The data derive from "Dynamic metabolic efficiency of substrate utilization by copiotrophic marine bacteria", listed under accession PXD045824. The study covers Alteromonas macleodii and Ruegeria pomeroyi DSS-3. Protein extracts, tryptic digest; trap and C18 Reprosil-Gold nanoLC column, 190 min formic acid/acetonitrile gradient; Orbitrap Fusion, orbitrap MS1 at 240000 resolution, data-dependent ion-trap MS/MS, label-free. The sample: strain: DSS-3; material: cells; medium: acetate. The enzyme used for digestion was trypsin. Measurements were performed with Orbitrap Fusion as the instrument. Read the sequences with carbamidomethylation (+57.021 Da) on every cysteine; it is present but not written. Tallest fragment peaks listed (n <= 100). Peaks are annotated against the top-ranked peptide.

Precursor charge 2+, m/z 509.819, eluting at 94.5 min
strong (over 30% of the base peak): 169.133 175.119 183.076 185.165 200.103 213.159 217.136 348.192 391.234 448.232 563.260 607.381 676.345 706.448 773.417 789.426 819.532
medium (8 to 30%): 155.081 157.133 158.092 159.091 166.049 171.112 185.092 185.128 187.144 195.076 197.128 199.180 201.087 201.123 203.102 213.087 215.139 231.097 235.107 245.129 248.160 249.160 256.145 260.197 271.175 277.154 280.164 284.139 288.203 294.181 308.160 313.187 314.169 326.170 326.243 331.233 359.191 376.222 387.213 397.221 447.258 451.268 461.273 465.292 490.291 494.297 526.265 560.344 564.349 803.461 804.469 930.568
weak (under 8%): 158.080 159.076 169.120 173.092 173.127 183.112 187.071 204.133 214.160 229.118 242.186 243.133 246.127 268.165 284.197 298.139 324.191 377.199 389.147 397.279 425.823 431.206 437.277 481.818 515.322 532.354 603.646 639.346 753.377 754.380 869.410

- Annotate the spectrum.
  260.197  y2 +LK
331.233  y3 +A
494.297  y4 +Y
607.381  y5 +L
706.448  y6 +V
819.532  y7 +L
200.103  b2 +AQ
313.187  b3 +L
242.186  y2-H2O
930.568  y8-NH3
183.076  b2-NH3
326.243  internal LVL
348.192  internal LYA
376.222  internal VLY
447.258  internal VLYA
461.273  internal LYAL

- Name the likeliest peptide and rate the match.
  1. AQLVLYALK (99%)
Likely interfering peptide: ETLLDCLR [z=2] - y1 175.119, b2 231.097, y2 288.203, y3 448.232, y4 563.260, y5 676.345, y6 789.426